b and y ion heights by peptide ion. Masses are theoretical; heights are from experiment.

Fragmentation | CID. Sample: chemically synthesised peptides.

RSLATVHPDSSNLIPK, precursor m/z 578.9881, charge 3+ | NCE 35
> '244.14': 33 <b2>
> '357.22': 1 <b3>
> '383.22': 21 <b7++>
> '485.76': 32 <y9++>
> '489.26': 4 <b9++>
> '529.31': 2 <b5>
> '532.78': 2 <b10++>
> '554.29': 7 <y10++>
> '584.38': 1 <y5>
> '628.38': 28 <b6>
> '633.32': 25 <b12++>
> '689.87': 70 <y13++>
> '746.41': 100 <y14++>
> '758.44': 4 <y7>
> '765.44': 31 <b7>
> '789.93': 2 <y15++>
> '873.47': 3 <y8>
> '970.52': 26 <y9>

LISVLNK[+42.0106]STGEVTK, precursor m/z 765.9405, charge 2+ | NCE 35
> '227.18': 4 <b2>
> '248.16': 8 <y2>
> '314.21': 6 <b3>
> '347.23': 14 <y3>
> '413.28': 11 <b4>
> '476.27': 13 <y4>
> '499.80': 1 <b9++>
> '503.26': 3 <y9++>
> '526.36': 9 <b5>
> '528.31': 2 <b10++>
> '533.29': 26 <y5>
> '559.81': 16 <y10++>
> '609.34': 9 <y11++>
> '634.34': 34 <y6>
> '640.40': 7 <b6>
> '642.36': 1 <b12++>
> '652.86': 61 <y12++>
> '692.89': 2 <b13++>
> '709.40': 5 <y13++>
> '721.37': 79 <y7>
> '810.51': 19 <b7>
> '891.48': 33 <y8>
> '897.54': 8 <b8>
> '998.59': 6 <b9>
> '1005.52': 100 <y9>
> '1055.61': 6 <b10>
> '1118.61': 64 <y10>
> '1184.65': 14 <b11>
> '1217.67': 16 <y11>
> '1283.72': 18 <b12>
> '1304.71': 42 <y12>
> '1384.77': 12 <b13>

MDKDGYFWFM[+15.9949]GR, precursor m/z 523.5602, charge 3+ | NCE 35
> '175.12': 4 <y1>
> '232.14': 12 <y2>
> '245.60': 1 <b4++>
> '247.07': 6 <b2>
> '263.63': 20 <y4++>
> '355.64': 6 <b6++>
> '356.67': 76 <y5++>
> '375.17': 5 <b3>
> '379.18': 38 <y3>
> '429.18': 34 <b7++>
> '430.20': 29 <y6++>
> '490.20': 5 <b4>
> '511.73': 6 <y7++>
> '526.24': 2 <y4>
> '547.22': 1 <b5>
> '595.75': 11 <b9++>
> '597.76': 2 <y9++>
> '661.80': 28 <y10++>
> '669.27': 16 <b10++>
> '697.78': 1 <b11++>
> '710.28': 27 <b6>
> '712.32': 78 <y5>
> '719.32': 100 <y11++>
> '857.35': 54 <b7>
> '859.39': 10 <y6>
> '1043.43': 9 <b8>

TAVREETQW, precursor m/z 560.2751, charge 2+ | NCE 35
> '173.09': 2 <b2>
> '205.10': 21 <y1>
> '272.16': 1 <b3>
> '333.16': 6 <y2>
> '394.20': 2 <b7++>
> '428.26': 6 <b4>
> '434.20': 9 <y3>
> '458.23': 14 <b8++>
> '474.23': 2 <y7++>
> '686.35': 23 <b6>
> '692.29': 3 <y5>
> '787.39': 24 <b7>
> '848.39': 6 <y6>
> '915.45': 100 <b8>
> '947.46': 10 <y7>

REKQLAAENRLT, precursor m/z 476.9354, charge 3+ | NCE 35
> '233.15': 1 <y2>
> '252.15': 6 <y4++>
> '271.66': 4 <b4++>
> '286.15': 11 <b2>
> '328.20': 22 <b5++>
> '352.19': 2 <y6++>
> '363.72': 24 <b6++>
> '387.71': 1 <y7++>
> '389.25': 5 <y3>
> '399.24': 61 <b7++>
> '414.25': 73 <b3>
> '444.25': 4 <y8++>
> '463.76': 9 <b8++>
> '503.29': 35 <y4>
> '520.78': 1 <b9++>
> '542.30': 17 <b4>
> '572.33': 2 <y10++>
> '598.83': 9 <b10++>
> '632.34': 52 <y5>
> '655.39': 33 <b5>
> '703.37': 100 <y6>
> '726.43': 5 <b6>
> '774.41': 49 <y7>
> '797.46': 1 <b7>
> '887.49': 7 <y8>

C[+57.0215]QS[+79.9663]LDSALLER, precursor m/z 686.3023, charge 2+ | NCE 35
> '289.10': 30 <b2>
> '301.19': 1 <y5++>
> '304.16': 32 <y2>
> '344.70': 2 <y6++>
> '402.22': 2 <y7++>
> '417.25': 65 <y3>
> '456.09': 16 <b3>
> '458.76': 1 <y8++>
> '530.33': 48 <y4>
> '542.26': 2 <y9++>
> '569.18': 15 <b4>
> '601.37': 29 <y5>
> '606.29': 10 <y10++>
> '688.40': 3 <y6>
> '771.24': 2 <b6>
> '803.43': 100 <y7>
> '842.28': 4 <b7>
> '916.51': 36 <y8>
> '955.36': 10 <b8>
> '1068.44': 6 <b9>
> '1083.51': 47 <y9>
> '1197.49': 5 <b10>